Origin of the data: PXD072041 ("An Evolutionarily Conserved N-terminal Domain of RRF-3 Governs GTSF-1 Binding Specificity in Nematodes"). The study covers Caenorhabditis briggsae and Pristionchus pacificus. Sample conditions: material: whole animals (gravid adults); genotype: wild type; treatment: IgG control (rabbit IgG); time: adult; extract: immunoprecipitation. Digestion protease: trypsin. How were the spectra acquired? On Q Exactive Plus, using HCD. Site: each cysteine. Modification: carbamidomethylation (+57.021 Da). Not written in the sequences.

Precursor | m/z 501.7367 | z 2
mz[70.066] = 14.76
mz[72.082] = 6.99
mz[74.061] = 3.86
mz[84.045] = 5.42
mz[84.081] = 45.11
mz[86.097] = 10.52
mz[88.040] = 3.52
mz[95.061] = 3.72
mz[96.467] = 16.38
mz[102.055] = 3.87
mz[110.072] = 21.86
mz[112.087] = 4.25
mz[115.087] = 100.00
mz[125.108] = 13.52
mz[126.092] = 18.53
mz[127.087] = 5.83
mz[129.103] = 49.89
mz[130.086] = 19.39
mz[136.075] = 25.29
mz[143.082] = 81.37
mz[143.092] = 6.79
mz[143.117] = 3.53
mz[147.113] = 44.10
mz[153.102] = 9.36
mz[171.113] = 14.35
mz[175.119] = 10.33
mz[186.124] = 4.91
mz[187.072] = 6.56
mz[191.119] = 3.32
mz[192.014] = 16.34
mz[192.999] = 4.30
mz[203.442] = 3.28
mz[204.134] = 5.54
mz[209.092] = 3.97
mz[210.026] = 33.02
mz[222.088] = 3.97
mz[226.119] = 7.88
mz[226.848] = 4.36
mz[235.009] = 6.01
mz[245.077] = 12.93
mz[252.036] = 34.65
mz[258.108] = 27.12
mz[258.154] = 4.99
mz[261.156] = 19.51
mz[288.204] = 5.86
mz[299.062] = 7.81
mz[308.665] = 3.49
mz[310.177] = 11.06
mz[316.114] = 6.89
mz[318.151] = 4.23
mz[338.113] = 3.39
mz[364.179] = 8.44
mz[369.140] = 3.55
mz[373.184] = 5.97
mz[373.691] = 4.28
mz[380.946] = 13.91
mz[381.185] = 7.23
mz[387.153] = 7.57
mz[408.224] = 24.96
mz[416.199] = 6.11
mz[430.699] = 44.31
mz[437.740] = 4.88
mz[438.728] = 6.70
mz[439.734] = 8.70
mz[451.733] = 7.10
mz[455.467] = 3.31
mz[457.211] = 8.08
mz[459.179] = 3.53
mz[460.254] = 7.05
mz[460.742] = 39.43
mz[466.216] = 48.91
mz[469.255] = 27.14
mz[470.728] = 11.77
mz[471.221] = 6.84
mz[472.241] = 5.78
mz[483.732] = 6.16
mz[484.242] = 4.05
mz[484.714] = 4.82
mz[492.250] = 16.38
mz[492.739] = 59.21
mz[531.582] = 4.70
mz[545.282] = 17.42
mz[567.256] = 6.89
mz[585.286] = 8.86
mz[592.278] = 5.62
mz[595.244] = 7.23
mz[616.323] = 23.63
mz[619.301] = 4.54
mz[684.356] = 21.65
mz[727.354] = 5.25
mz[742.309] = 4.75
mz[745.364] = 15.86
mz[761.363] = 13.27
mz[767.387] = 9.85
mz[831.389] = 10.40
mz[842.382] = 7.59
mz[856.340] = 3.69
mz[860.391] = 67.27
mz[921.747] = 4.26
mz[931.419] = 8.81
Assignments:
y1 +K: 147.113
y2 +G: 204.134
y3 +G: 261.156
y4 +F: 408.224
y5 +H: 545.282
y6 +A: 616.323
y6^2: 308.665
y7 +E: 745.364
y7^2: 373.184
y8 +D: 860.391
y8^2: 430.699
y9 +A: 931.419
y9^2: 466.216
b2 +AA: 143.082
b3 +D: 258.108
b4 +E: 387.153
b6 +AH: 595.244
b7 +F: 742.309
y1-H2O: 129.103
y1-NH3: 130.086
y2-H2O: 186.124
y7-H2O: 727.354
y7-H2O^2: 364.179
y8-H2O: 842.382
y9-H2O^2: 457.211
b4-H2O: 369.140
a2: 115.087
a6: 567.256
int. AD: 187.072
int. DE: 245.077
int. ADE: 316.114
immonium E-H2O: 84.045
immonium K-NH3: 84.081
immonium D: 88.040
immonium E: 102.055
immonium H: 110.072
Peptide candidates:
#1 AADEAHFGGK (0.99)
Molecular formula: C43H63N13O15
Precursor error: +2.2 ppm
Explained intensity: 54%
Bond coverage: 9 of 9
Protein: Eef-1B.2 (WBGene00098222, A0A2A6C6J8)
Order not shown by the fragments: none